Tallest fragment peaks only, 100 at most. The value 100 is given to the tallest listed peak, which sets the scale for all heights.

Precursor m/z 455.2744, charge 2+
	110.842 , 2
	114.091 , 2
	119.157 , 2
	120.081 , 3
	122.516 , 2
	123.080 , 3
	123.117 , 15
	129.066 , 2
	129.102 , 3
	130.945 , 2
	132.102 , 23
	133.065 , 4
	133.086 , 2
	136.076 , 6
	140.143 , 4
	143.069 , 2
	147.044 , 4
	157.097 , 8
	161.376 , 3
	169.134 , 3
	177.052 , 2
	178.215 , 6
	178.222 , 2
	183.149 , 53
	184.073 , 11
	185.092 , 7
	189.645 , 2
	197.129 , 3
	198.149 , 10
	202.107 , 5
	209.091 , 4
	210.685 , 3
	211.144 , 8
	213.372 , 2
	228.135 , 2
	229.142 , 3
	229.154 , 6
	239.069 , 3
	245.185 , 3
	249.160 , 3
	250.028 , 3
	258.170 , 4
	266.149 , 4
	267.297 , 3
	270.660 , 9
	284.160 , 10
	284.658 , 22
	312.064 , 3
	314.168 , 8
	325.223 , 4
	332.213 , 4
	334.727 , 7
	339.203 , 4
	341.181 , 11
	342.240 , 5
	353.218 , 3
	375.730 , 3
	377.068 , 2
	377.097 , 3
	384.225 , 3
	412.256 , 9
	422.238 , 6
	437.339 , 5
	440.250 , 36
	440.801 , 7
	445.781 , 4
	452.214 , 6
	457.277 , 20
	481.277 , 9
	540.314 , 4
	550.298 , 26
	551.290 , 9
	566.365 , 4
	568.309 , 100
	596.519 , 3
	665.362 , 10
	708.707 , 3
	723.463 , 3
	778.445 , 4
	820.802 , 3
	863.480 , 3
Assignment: SPVGVQPIL - confident
Precursor mass error: +1.2 ppm
Share of listed intensity explained: 57%
Backbone bonds with an ion: 7 of 8
Neutral mass: 908.534 Da
Peak labels:
132.102 y(1)+ +L
245.185 y(2)+ +I
342.240 y(3)+ +P
185.092 b(2)+ +SP
284.160 b(3)+ +V
341.181 b(4)+ +G
440.250 b(5)+ +V
568.309 b(6)+ +Q
665.362 b(7)+ +P
778.445 b(8)+ +I
114.091 y(1)-H2O+
266.149 b(3)-H2O+
422.238 b(5)-H2O+
550.298 b(6)-H2O+
157.097 a(2)+
412.256 a(5)+
540.314 a(6)+
169.134 int. PV-CO
183.149 int. PI-CO
197.129 int. PV
211.144 int. PI
228.135 int. VQ
339.203 int. QPI
353.218 int. PVGV
384.225 int. VGVQ
481.277 int. PVGVQ

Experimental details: Material from Homo sapiens was analysed. Recorded for this sample: extract: HLA-I bound peptides (immunoprecipitation). Enzyme: none (no digestion step). Fragment spectra were generated by HCD and measured on Orbitrap Fusion Lumos.